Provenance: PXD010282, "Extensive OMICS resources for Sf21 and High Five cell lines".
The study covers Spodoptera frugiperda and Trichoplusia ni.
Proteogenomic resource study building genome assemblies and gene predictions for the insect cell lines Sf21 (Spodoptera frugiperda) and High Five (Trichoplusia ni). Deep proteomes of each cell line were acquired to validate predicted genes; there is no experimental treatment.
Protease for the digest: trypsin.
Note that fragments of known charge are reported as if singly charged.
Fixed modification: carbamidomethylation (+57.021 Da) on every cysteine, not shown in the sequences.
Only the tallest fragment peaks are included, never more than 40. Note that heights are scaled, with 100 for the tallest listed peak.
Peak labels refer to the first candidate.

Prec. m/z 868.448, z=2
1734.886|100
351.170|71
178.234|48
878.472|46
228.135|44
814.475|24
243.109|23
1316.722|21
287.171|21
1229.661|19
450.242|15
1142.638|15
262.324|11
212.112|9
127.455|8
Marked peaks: 228.135: b2 | 287.171: y3-CH4SO | 351.170: y3 | 450.242: y4 | 878.472: y8 | 1142.638: y11-CH4SO
Top hit: INQSSTNLSDLLVGM(+15.99)K (strong)
Mods: oxidation on M15
Theoretical neutral mass: 1734.8822 Da
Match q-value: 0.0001
Source protein: Small ribosomal subunit protein mS31 (LOC113501796, A0A7E5WDV3)
Order taken from the database: I1-N2, Q3-L8, S9-L12, G14-K16